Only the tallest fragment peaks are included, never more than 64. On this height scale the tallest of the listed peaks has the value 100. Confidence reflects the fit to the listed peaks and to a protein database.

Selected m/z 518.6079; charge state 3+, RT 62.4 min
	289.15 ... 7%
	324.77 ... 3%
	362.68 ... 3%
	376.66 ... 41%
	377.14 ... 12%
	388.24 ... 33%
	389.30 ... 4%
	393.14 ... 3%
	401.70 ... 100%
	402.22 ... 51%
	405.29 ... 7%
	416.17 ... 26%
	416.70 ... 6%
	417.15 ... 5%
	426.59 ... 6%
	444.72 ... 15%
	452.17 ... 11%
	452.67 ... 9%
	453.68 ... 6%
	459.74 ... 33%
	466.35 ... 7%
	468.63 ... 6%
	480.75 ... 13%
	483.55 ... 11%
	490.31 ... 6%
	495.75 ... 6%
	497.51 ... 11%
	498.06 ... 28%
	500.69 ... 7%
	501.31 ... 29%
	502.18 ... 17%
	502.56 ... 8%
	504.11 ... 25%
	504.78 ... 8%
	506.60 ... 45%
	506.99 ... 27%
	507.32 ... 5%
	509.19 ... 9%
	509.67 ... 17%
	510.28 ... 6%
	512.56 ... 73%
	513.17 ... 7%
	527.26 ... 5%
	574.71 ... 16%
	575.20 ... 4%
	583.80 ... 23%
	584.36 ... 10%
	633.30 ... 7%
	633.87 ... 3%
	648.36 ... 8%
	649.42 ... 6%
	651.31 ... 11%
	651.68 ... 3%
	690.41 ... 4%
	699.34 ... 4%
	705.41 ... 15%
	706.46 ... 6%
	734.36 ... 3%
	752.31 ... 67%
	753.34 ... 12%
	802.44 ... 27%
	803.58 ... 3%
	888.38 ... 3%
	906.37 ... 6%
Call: (+304.21)-C(+57.02)ADTPGFIVNR - confident
Formula: C61[13C]7H109N17[15N]2O20S; Calculated monoisotopic mass: 1552.7993 Da; Precursor error: +1.7 ppm; Intensity explained: 55%; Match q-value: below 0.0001; Source protein: 3-hydroxyacyl-CoA dehydrogenase PaaC (KY5_4117, A0A291QCF9); Location: 185-195; Species: Streptomyces formicae; Observed mass: 1552.802 Da
What each peak is: 401.70 [y7^2] | 512.56 [precursor-H2O^3] | 752.31 [b4] | 376.66 [b4^2] | 388.24 [y3] | 501.31 [y4] | 802.44 [y7] | 416.17 [b5-H2O^2] | 583.80 [b8^2] | 509.67 [y9^2] | 705.41 [y6] | 444.72 [b6-H2O^2] | 753.34 [b4+i] | 452.17 [y8^2] | 651.31 [b3] | 648.36 [y5] | 289.15 [y2] | 906.37 [b6] | 706.46 [y6+i] | 527.26 [b7^2] | 389.30 [y3+i] | 690.41 [b10^2] | 734.36 [b4-H2O] | 803.58 [y7+i] | 888.38 [b6-H2O] | 324.77 [y5^2]

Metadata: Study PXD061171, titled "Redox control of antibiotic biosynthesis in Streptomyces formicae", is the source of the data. The sample was taken from Streptomyces formicae. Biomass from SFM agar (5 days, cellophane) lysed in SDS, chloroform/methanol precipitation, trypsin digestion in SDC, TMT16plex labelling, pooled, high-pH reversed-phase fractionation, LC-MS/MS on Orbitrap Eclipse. Digestion: trypsin. These are CID spectra acquired on Orbitrap Eclipse. Fragment m/z values are accurate only to about 0.5.